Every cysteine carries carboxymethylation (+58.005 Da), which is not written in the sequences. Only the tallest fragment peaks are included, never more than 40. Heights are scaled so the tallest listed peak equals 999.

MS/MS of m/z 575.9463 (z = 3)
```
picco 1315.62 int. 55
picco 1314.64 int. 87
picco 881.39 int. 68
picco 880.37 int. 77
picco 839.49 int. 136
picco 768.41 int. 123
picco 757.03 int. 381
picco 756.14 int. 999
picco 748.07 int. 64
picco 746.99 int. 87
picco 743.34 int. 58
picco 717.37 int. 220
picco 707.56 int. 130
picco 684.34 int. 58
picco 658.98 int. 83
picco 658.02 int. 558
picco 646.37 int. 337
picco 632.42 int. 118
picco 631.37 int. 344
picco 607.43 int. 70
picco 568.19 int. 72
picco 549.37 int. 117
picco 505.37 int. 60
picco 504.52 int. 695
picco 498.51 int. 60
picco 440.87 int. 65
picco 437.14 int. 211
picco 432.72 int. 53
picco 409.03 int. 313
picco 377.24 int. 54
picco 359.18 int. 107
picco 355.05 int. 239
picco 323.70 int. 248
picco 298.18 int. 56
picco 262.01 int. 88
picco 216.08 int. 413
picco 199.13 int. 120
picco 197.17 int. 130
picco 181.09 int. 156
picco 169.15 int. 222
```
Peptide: SQPVTCNVAHPATNTK (prob. 0.99)
Chemical formula: C71H116N22O26S; Calculated mass: 1724.8152 Da; Error: +1.1 ppm; Backbone bonds with an ion: 7 of 15; Neutral mass: 1724.817 Da; Termini: one end was not made by the enzyme
Interpreted peaks:
ion	m/z
y6	631.37
y7	768.41
y8	839.49
y11++	607.43
y12	1314.64
y12++	658.02
y13++	707.56
y14++	756.14
y14+++	504.52
b2	216.08
y14-H2O++	746.99
b2-NH3	199.13
y12 M+1	1315.62

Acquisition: For digestion, trypsin was used. The peptide ions were fragmented by HCD; the mass spectrometer was Orbitrap Fusion Lumos. Fragment masses are of low resolution, good to about 0.5 m/z.